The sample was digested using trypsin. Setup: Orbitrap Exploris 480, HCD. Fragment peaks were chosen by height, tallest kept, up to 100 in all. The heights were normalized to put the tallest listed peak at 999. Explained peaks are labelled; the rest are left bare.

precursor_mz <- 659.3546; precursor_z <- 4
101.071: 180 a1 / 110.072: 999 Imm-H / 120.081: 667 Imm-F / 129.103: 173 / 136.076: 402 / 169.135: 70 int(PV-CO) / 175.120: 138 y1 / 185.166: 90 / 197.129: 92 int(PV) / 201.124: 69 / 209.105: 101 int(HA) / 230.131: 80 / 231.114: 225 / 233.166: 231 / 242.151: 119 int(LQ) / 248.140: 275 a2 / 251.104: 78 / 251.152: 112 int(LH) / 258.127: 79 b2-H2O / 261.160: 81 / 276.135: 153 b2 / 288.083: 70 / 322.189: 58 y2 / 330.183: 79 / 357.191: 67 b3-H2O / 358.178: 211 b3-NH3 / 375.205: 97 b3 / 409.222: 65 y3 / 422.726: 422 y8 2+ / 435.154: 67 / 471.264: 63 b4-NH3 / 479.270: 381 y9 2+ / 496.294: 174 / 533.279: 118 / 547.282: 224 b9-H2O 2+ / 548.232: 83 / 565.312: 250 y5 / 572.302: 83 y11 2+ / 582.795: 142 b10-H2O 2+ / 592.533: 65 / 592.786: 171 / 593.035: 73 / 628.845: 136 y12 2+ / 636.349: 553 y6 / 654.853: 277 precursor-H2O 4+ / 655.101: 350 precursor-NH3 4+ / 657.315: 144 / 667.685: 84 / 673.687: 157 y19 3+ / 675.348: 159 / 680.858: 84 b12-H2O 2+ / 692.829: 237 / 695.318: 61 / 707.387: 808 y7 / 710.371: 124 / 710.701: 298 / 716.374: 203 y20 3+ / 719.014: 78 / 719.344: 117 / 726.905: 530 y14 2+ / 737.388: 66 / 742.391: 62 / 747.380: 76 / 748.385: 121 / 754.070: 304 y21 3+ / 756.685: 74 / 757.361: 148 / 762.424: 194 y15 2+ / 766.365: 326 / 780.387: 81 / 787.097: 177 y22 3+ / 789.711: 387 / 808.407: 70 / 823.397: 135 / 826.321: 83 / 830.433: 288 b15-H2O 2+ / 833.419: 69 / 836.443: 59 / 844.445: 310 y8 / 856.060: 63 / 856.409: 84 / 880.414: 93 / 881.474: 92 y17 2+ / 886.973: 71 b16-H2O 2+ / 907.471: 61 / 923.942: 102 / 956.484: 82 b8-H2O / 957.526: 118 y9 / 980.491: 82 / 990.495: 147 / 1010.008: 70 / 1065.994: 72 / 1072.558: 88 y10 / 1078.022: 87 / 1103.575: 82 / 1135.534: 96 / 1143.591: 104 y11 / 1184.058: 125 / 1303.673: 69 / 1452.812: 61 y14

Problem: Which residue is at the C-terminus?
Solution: Arginine, R.

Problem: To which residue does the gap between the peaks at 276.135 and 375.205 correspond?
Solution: With a residue mass of 99.068, valine (V) matches the gap of 99.070.

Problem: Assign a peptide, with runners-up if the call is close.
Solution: QFVLQEQTHAPVIADLHAAGVSFR (0.99)

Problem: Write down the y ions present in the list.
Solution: y1, y2, y3, y5, y6, y7, y8, y9, y10, y11, y12, y14, y15, y17, y19, y20, y21 and y22.

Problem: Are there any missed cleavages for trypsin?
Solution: The peptide contains none.